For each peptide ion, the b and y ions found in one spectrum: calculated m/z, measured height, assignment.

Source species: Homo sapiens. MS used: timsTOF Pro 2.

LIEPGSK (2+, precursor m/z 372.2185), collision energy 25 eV
227.1754 36 b2
234.1448 19 y2
291.1663 59 y3
388.2191 100 y4
517.2617 36 y5
630.3457 64 y6

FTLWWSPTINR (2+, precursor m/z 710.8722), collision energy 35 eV
249.1234 20 b2
289.1619 35 y2
362.2074 13 b3
503.2936 20 y4
548.2867 13 b4
600.3464 70 y5
687.3784 100 y6
873.4577 50 y7
1059.5370 31 y8
1172.6211 25 y9
1273.6688 9 y10

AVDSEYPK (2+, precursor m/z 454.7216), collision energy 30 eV
244.1656 88 y2
286.1397 48 b3
407.2289 71 y3
536.2715 48 y4
623.3035 12 y5
738.3304 100 y6
837.3989 51 y7

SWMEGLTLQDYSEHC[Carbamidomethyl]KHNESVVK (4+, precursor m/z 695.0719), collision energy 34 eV
246.1812 48 y2
274.1186 48 b2
405.1591 7 b3
406.7167 27 y7^2+
432.2816 17 y4
550.7795 35 y9^2+
619.3090 13 y10^2+
675.3672 12 y6
704.3073 14 b6
805.3549 14 b7
808.8779 100 y13^2+
812.4261 12 y7
866.3914 41 y14^2+
930.4207 47 y15^2+
986.9627 35 y16^2+
1037.4866 7 y17^2+
1094.0286 24 y18^2+
1122.5393 21 y19^2+
1366.6532 40 y11
1616.7485 27 y13

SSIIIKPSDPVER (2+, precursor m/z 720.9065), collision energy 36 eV
288.1554 8 b3
401.2395 79 b4
403.2299 21 y3
500.2827 55 y4
514.3235 71 b5
615.3097 19 y5
642.4185 34 b6
739.4713 18 b7
799.3945 100 y7
826.5033 45 b8
927.4894 44 y8
941.5302 21 b9
1040.5735 17 y9
1153.6576 12 y10

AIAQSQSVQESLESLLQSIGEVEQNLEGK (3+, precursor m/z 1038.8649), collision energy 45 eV
560.3038 10 y5
608.3144 10 y11^2+
688.3624 66 y6
785.4152 100 b8
817.4050 10 y7
916.4734 22 y8
993.5231 33 y18^2+
1102.5375 24 y10
1215.6216 24 y11
1366.1853 11 y25^2+
1543.7963 26 y14

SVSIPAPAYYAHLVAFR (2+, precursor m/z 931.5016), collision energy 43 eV
393.2245 16 y3
492.2929 57 y4
605.3770 100 y5
742.4359 62 y6
813.4730 34 y7
976.5363 62 y8
1139.5996 72 y9
1475.7794 66 y13
1588.8634 18 y14

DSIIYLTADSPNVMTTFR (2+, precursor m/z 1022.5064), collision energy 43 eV
316.1503 15 b3
322.1874 28 y2
423.2350 16 y3
429.2344 55 b4
524.2827 4 y4
592.2977 100 b5
655.3232 39 y5
705.3818 21 b6
754.3916 5 y6
806.4294 11 b7
868.4346 27 y7
877.4666 9 b8
965.4873 22 y8
992.4935 14 b9
1052.5193 28 y9
1079.5255 12 b10
1167.5463 31 y10
1238.5834 22 y11
1339.6311 28 y12
1452.7151 9 y13
1615.7784 17 y14

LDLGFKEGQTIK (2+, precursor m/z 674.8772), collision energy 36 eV
229.1183 74 b2
260.1969 50 y2
361.2445 31 y3
399.2238 30 b4
489.3031 50 y4
546.2922 98 b5
546.3246 83 y5
674.3872 100 b6
675.3672 94 y6
803.4298 32 b7
803.4622 42 y7
860.4512 27 b8
950.5306 58 y8
988.5098 15 b9
1007.5520 30 y9
1089.5575 12 b10
1120.6361 57 y10
1235.6631 25 y11